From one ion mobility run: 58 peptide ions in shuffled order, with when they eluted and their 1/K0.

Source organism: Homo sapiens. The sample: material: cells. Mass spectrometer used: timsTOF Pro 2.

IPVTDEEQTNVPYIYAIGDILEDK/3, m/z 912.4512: 111.2 min, 1/K0 1.088
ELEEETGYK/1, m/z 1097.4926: 39.5 min, 1/K0 1.471
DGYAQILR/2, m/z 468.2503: 59.4 min, 1/K0 0.814
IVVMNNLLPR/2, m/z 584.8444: 82.3 min, 1/K0 0.898
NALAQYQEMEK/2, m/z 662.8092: 54.5 min, 1/K0 0.931
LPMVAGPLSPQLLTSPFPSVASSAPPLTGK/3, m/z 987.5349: 110.7 min, 1/K0 1.205
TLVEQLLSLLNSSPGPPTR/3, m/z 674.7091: 116.8 min, 1/K0 0.902
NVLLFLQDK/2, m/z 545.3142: 88.8 min, 1/K0 0.877
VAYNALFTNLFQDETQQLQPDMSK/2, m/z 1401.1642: 109.7 min, 1/K0 1.355
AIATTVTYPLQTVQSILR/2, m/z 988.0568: 106.5 min, 1/K0 1.158
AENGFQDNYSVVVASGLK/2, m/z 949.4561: 84.9 min, 1/K0 1.128
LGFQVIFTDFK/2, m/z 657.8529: 104.2 min, 1/K0 0.955
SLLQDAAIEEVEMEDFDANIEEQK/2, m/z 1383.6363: 109.3 min, 1/K0 1.348
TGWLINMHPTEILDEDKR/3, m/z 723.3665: 90.4 min, 1/K0 0.943
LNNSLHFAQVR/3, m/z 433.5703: 50.3 min, 1/K0 0.773
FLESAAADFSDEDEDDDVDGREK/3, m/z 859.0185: 74.4 min, 1/K0 0.924
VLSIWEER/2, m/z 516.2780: 70.5 min, 1/K0 0.861
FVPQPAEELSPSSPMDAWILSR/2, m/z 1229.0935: 105.5 min, 1/K0 1.293
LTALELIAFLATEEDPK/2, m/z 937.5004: 117.6 min, 1/K0 1.202
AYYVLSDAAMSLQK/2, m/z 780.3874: 86.8 min, 1/K0 1.041
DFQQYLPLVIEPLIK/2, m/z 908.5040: 114.2 min, 1/K0 1.089
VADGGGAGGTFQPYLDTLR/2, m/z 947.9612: 88.7 min, 1/K0 1.120
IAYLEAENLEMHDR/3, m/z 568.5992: 70.2 min, 1/K0 0.850
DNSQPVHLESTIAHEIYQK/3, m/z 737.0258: 78.5 min, 1/K0 0.961
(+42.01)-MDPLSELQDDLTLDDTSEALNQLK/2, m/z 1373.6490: 117.8 min, 1/K0 1.357
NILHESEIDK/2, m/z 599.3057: 42.5 min, 1/K0 0.894
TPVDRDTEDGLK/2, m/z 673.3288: 36.9 min, 1/K0 0.933
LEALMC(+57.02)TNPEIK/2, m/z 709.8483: 69.4 min, 1/K0 0.962
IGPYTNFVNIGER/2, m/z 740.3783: 84.0 min, 1/K0 0.972
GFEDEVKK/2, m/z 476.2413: 34.8 min, 1/K0 0.794
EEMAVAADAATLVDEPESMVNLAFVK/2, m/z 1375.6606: 111.9 min, 1/K0 1.448
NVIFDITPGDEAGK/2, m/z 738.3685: 81.3 min, 1/K0 0.983
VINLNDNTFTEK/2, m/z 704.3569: 65.9 min, 1/K0 0.974
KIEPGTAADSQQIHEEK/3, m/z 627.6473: 35.8 min, 1/K0 0.915
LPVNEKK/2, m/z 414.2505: 67.6 min, 1/K0 0.773
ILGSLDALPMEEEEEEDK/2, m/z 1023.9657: 91.6 min, 1/K0 1.134
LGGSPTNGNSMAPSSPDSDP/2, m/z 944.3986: 58.2 min, 1/K0 1.061
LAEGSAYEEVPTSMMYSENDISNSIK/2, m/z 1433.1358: 95.0 min, 1/K0 1.371
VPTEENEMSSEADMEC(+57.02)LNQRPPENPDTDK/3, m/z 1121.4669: 69.9 min, 1/K0 1.039
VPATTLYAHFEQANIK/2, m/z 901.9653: 74.4 min, 1/K0 1.145
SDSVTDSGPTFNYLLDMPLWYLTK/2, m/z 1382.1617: 118.5 min, 1/K0 1.355
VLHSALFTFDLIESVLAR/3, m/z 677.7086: 115.3 min, 1/K0 0.857
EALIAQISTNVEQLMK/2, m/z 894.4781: 109.8 min, 1/K0 1.117
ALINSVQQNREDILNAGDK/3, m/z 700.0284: 68.5 min, 1/K0 0.874
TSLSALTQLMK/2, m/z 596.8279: 89.7 min, 1/K0 0.899
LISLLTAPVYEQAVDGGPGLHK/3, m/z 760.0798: 96.1 min, 1/K0 1.010
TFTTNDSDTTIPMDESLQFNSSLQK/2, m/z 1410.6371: 93.4 min, 1/K0 1.354
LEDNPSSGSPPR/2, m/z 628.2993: 35.2 min, 1/K0 0.915
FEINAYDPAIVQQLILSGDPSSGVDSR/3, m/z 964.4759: 111.0 min, 1/K0 1.038
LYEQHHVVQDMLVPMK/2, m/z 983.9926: 68.3 min, 1/K0 1.170
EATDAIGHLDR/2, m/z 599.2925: 43.4 min, 1/K0 0.905
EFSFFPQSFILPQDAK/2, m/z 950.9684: 109.1 min, 1/K0 1.130
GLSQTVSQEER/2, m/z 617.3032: 39.9 min, 1/K0 0.898
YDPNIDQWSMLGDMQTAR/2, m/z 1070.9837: 97.7 min, 1/K0 1.175
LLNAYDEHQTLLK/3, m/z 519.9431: 63.5 min, 1/K0 0.809
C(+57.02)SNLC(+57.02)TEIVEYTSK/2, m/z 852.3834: 80.6 min, 1/K0 1.051
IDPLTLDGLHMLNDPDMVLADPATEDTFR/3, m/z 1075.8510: 111.1 min, 1/K0 1.081
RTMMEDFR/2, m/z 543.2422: 44.7 min, 1/K0 0.853